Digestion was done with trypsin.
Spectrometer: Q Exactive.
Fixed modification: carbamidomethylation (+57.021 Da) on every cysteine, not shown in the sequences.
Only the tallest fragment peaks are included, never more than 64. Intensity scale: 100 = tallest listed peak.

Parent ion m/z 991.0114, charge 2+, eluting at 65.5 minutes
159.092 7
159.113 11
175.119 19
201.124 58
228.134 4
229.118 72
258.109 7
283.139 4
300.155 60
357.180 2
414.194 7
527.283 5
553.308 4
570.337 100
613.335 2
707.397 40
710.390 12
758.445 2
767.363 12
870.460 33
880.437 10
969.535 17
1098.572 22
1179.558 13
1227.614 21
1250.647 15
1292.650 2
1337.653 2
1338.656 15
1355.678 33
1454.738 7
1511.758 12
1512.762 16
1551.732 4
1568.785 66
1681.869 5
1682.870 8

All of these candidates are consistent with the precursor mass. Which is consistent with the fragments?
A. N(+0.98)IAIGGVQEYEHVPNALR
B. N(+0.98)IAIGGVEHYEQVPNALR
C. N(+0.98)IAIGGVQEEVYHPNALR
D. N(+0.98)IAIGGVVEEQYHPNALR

Answer: C (N(+0.98)IAIGGVQEEVYHPNALR). The b and y ion matches total 12 for A, 10 for B, 15 for C and 12 for D.

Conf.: 95%
Matched peaks: 175.119 is y(1); 201.124 is a(2); 228.134 is internal VQ; 229.118 is b(2); 258.109 is internal QE; 283.139 is internal PNA; 300.155 is b(3); 357.180 is internal VQE; 527.283 is b(6); 553.308 is y(5)-NH3; 570.337 is y(5); 707.397 is y(6); 870.460 is y(7); 969.535 is y(8); 1098.572 is y(9); 1227.614 is y(10); 1337.653 is y(11)-H2O; 1338.656 is y(11)-NH3; 1355.678 is y(11); 1454.738 is y(12); 1511.758 is y(13); 1512.762 is y(13) isotope; 1568.785 is y(14); 1681.869 is y(15); 1682.870 is y(15) isotope